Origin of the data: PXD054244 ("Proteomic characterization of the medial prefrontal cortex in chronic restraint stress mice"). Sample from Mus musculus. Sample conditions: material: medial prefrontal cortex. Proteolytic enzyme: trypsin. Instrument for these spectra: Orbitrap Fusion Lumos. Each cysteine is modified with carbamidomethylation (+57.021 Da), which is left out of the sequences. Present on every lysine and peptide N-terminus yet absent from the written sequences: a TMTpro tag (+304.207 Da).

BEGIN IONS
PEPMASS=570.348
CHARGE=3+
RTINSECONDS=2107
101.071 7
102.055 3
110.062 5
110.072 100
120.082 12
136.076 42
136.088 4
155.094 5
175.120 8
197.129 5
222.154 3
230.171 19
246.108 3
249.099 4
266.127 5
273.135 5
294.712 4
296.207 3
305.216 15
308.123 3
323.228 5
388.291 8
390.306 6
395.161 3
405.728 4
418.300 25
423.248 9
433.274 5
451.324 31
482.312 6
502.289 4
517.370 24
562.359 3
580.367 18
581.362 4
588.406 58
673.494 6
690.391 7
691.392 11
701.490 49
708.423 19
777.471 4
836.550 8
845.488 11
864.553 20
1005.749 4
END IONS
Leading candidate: LVALYHQEK
ID confidence: 99%
Competing matches: nothing close
Modifications: only the fixed ones
Molecular formula: C67[13C]14H131N15[15N]4O20
Calculated mass: 1708.0169 Da
Matched intensity: 76%
Bonds covered: 8 of 8
Protein: Superkiller complex protein 3 (Skic3, F8VPK0)
Residues: 122-130
Taxon: Mus musculus
Neutral mass: 1708.022 Da
Stretches of unproven order: none
Peak identities:
| m/z | ion |
|---|---|
| 110.072 | imm. H |
| 588.406 | b(3)+ |
| 701.490 | b(4)+ |
| 136.076 | imm. Y |
| 451.324 | y(1)+ |
| 418.300 | b(1)+ |
| 517.370 | b(2)+ |
| 864.553 | b(5)+ |
| 708.423 | y(3)+ |
| 580.367 | y(2)+ |
| 305.216 | tag ion |
| 845.488 | y(4)+ |
| 691.392 | y(3)-NH3+ |
| 423.248 | y(4)++ |
| 101.071 | imm. Q |
| 390.306 | a(1)+ |
| 673.494 | a(4)+ |
| 266.127 | internal HQ |
| 102.055 | imm. E |
| 562.359 | y(2)-H2O+ |